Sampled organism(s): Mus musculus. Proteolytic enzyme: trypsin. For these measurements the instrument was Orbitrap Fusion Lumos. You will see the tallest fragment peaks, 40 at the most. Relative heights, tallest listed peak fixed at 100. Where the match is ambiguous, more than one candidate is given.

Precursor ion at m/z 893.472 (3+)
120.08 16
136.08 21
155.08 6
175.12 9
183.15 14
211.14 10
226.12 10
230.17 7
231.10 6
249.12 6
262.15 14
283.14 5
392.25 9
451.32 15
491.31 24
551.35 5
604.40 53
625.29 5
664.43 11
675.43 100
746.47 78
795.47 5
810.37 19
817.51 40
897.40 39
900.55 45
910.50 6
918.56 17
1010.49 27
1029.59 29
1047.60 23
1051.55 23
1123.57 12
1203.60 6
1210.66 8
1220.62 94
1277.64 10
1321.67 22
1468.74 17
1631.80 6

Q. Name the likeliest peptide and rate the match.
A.
1. (+304.21)-SVLAAATEYFTPLLSGQFSESR | very high

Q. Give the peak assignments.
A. 675.43: b4; 1220.62: y11; 746.47: b5; 604.40: b3; 900.55: b7-H2O; 817.51: b6; 897.40: y8; 1029.59: b8-H2O; 1010.49: y9; 491.31: b2; 1047.60: b8; 1321.67: y12; 136.08: Imm-Y; 810.37: y7; 1468.74: y13; 918.56: b7; 120.08: Imm-F; 183.15: int PL-CO; 262.15: y2; 1123.57: y10; 211.14: int PL; 392.25: b1; 175.12: y1; 1210.66: b9; 1631.80: y14; 1203.60: y11-NH3; 231.10: int TE; 249.12: int FT; 625.29: y5
Another precursor seems to contribute: (+304.21)-VFIMDSC(+57.02)DELIPEYLNFIR [z=3] - 551.35: b2; 664.43: b3; 795.47: b4; 910.50: b5; 1051.55: y8